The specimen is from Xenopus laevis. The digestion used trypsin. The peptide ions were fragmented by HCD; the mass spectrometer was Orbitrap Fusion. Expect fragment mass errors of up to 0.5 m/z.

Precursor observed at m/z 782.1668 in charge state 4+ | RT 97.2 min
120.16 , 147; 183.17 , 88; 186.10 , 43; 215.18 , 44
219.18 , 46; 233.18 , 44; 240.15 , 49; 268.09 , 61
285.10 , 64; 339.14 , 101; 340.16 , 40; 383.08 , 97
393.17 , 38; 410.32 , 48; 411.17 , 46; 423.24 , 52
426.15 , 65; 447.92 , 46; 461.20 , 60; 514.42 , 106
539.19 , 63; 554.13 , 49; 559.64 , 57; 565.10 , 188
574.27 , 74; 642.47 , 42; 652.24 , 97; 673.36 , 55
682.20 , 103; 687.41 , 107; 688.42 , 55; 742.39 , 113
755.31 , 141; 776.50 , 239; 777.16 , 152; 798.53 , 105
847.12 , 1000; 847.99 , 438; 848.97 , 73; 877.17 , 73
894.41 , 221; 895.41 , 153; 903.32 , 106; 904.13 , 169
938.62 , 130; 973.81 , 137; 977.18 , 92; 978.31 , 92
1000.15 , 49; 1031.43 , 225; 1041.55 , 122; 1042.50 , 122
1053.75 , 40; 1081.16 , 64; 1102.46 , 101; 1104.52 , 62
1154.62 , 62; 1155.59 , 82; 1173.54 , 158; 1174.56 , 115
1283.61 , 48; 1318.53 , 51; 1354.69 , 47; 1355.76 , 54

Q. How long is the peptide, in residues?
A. 29 amino acid residues.

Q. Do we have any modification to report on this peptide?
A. None to report.

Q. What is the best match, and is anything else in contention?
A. {"LPTVYLVDSGGAFLPLQAELFPDKQHGGR": 0.99}

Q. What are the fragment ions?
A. 426.15 = y(4) | 554.13 = y(5) | 682.20 = y(6) | 894.41 = y(8) | 447.92 = y(8)++ | 1041.55 = y(9) | 1154.62 = y(10) | 1283.61 = y(11) | 642.47 = y(11)++ | 1354.69 = y(12) | 798.53 = y(14)++ | 847.12 = y(15)++ | 565.10 = y(15)+++ | 903.32 = y(16)++ | 977.18 = y(17)++ | 574.27 = b(5) | 687.41 = b(6) | 1102.46 = b(11) | 1173.54 = b(12) | 215.18 = y(2)-NH3 | 393.17 = b(4)-H2O | 1155.59 = b(12)-H2O | 183.17 = a(2) | 120.16 = Imm-F | 688.42 = b(6) isotope | 895.41 = y(8) isotope | 1174.56 = b(12) isotope